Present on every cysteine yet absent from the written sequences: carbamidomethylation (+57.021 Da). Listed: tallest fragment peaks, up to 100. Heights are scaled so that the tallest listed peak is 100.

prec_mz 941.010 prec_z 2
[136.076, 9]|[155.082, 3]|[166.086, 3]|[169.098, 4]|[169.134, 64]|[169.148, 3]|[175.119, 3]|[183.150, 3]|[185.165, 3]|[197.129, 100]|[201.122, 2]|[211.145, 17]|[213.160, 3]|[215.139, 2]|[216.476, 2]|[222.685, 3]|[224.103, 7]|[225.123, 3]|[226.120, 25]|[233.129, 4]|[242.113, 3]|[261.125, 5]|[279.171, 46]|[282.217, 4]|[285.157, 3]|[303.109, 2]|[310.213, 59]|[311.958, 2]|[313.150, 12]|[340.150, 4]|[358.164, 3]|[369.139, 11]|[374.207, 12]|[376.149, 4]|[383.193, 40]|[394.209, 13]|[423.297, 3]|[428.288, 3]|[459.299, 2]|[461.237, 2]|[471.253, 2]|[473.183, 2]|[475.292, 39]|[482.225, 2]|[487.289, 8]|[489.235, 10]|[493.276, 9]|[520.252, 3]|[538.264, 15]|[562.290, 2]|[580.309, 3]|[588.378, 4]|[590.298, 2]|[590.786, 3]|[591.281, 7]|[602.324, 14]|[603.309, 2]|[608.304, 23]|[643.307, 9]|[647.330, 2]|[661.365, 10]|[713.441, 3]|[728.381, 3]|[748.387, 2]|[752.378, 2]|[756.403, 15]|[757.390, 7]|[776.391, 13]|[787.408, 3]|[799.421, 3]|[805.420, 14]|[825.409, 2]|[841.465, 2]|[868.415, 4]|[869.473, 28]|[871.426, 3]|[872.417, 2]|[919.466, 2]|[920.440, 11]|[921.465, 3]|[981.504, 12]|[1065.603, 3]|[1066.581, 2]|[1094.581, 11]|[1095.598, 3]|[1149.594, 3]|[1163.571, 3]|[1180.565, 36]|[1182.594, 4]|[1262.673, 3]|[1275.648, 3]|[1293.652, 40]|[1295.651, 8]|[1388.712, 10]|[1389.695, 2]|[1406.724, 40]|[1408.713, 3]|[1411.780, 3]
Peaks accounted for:
mz,ion
136.08,imm(Y)
166.09,y1
224.10,b3-H2O
242.11,b3
279.17,y2
285.16,a4
310.21,internal LPV
313.15,b4
374.21,internal PYI
376.15,internal DPY
383.19,internal PGID
394.21,internal PAPQ
423.30,internal ILPV
475.29,y4
487.29,internal PYIL
489.24,internal IDPY
493.28,internal PQPGI
520.25,b6-H2O
538.26,b6
588.38,y5
608.30,internal PQPGID
643.31,internal PGIDPY
787.41,b9-H2O
805.42,b9
920.44,b10
1180.57,b12
1275.65,b13-H2O
1293.65,b13
1388.71,b14-H2O
1389.70,b14-NH3
1406.72,b14
Leading candidate: GSPAPQPGIDPYILPVIF
How sure: high, 99%
Modified residues: none; Formula: C91H137N19O24; Monoisotopic mass: 1880.0084 Da; Intensity explained: 50%; Backbone bonds with an ion: 10 of 17; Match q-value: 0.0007; Protein match: SAC domain-containing protein (SMACR_01583, A0A8S9A2D9); Protein positions: 179-196; Observed mass: 1880.005 Da; Peptide ends: one end was not made by the enzyme; Order not fixed by the main ion series: G1-P3, P5-Q6, P7-I9, P11-Y12, P15-V16

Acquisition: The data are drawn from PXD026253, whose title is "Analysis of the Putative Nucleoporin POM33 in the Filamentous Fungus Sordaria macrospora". Species of origin: Sordaria macrospora. The peptides result from digestion with trypsin. Mass spectrometer used: Q Exactive HF. The software merged each recognised isotope cluster into one peak at charge 1.